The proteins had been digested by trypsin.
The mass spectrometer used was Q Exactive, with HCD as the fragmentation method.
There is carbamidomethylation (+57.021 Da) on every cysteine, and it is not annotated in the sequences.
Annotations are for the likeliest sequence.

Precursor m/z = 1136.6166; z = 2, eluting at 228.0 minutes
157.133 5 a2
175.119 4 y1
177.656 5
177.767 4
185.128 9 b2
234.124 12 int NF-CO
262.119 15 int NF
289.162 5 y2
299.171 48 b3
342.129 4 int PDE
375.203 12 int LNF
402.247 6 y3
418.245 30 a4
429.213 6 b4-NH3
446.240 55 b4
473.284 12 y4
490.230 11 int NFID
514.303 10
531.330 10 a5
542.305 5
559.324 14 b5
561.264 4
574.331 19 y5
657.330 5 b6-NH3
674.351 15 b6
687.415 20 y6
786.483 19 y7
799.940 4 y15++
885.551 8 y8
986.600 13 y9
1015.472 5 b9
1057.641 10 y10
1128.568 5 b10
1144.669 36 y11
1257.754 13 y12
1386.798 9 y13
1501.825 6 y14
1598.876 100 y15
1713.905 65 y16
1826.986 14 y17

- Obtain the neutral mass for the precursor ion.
  2271.219 Da = 2 × (m/z − 1.00728).

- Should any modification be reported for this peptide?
  No.

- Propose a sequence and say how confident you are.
  1. ALNFIDPDEISATVVLTALNR (very high)

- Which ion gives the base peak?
  The identity of the m/z 1598.876 peak is y15: the last 15 residues (PDEISATVVLTALNR), charge 1+.